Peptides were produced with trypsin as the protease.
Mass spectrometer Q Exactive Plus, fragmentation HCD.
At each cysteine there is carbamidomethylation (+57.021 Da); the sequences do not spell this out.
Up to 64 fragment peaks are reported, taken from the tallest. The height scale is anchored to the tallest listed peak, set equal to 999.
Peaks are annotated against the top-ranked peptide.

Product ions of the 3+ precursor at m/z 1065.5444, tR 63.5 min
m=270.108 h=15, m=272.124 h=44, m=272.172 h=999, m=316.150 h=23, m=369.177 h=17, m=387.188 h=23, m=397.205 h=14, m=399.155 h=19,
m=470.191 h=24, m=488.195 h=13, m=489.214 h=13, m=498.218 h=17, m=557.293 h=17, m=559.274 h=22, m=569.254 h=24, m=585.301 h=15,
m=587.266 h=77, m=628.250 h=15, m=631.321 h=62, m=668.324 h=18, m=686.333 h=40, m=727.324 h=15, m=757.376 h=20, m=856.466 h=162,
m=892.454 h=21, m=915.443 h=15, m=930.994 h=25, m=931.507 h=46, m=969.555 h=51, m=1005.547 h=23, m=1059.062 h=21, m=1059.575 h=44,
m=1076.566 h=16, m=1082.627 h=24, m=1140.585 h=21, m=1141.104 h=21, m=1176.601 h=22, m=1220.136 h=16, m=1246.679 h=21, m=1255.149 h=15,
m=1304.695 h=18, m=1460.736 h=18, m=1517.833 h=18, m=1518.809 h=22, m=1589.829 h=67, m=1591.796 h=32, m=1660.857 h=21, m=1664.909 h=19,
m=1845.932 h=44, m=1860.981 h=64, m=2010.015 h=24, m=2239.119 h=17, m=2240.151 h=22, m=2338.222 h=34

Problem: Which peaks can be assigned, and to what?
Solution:
y2+	272.17
y5+	631.32
y7+	856.47
y8+	969.56
y9+	1082.63
y13+	1517.83
y14+	1664.91
y16+	1860.98
y16++	930.99
y20++	1059.06
y21++	1140.59
y24++	1255.15
y25++	1304.70
b3+	272.12
b5+	488.20
b6+	587.27
b7+	686.33
b8+	757.38
b10+	915.44
b5-H2O+	470.19
b6-H2O+	569.25
b7-H2O+	668.32
a6+	559.27
int(SEV)	316.15
int(ASEV)	387.19
int(PKPFD)	585.30

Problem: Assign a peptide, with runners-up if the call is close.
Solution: AEASEVVASAYGGAAPVFGSQYIIPKPFDPR
Posterior probability: 0.99

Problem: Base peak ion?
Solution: The peak at m/z 272.172 belongs to y2+, i.e. the last 2 residues (PR), charge 1+.

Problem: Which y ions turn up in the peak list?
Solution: y2, y5, y7, y8, y9, y13, y14, y16, y20, y21, y24 and y25.